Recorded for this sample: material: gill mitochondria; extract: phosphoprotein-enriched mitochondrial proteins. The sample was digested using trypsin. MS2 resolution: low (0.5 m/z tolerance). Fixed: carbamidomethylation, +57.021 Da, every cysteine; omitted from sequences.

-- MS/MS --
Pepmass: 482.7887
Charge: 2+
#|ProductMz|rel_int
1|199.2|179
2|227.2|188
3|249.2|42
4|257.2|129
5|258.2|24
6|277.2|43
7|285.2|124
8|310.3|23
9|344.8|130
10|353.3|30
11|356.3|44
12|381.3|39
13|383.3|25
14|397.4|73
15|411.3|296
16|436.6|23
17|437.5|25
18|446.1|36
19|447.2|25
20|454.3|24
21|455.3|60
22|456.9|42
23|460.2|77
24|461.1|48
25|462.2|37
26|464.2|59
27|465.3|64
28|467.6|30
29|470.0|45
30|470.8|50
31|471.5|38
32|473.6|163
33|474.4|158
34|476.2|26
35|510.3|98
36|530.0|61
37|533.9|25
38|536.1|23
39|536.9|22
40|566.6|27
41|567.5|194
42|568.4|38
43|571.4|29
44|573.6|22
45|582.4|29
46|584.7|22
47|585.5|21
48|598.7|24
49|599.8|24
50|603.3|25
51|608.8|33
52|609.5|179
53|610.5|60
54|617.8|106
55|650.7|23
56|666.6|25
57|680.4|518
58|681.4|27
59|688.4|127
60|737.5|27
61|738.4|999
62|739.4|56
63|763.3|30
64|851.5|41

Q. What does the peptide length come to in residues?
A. 8 residues long.

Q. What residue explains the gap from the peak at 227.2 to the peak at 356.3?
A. The peaks are 129.1 apart, matching glutamate (E) with residue mass 129.0.

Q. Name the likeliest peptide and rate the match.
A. LLEVISYK [99%]

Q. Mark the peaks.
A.
a2 199.2
b2 227.2
y2 310.3
b3 356.3
y3 397.4
b4 455.3
p-18(2+) 473.6
y4 510.3
y5 609.5
y5 13C 610.5
y6 738.4
y6 13C 739.4
y7 851.5

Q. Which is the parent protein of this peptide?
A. Ubiquitin carboxyl-terminal hydrolase 7 (A0A8W8IXV9), residues 992 to 999; number of other genes with the same peptide: 5.

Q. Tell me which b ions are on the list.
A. b2, b3 and b4.

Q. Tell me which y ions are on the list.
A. y2, y3, y4, y5, y6 and y7.